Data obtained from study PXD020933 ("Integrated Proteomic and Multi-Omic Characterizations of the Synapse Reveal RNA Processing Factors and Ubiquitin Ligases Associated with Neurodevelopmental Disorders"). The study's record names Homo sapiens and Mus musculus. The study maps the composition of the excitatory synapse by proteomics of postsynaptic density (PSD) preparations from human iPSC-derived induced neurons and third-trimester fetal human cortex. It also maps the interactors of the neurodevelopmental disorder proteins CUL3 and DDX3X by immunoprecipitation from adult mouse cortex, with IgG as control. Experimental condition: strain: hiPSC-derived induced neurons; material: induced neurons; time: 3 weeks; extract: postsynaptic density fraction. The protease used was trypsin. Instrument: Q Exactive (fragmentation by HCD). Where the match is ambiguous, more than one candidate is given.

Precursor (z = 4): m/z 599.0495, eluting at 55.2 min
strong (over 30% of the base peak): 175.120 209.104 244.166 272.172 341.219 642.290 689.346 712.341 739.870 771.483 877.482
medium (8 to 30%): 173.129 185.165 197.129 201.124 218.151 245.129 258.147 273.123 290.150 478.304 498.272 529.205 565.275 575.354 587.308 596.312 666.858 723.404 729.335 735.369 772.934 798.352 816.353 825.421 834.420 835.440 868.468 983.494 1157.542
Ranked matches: {"AHPFFESVTWENLHQQTPPK": "fairly high"}
Modified residues: none
Bond coverage: 9 of 19
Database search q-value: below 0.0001
Precursor neutral mass: 2392.169 Da
Stretches of unproven order: A1-H2, P3-E6, E11-L13, H14-T17, P19-K20
Explained peaks: b2 = 209.104; y2 = 244.166; y3 = 341.219; y10-H2O++ = 587.308; y10++ = 596.312; y11++ = 689.346; b6 = 729.335; y12++ = 739.870; b7-H2O = 798.352; b7 = 816.353; y7 = 835.440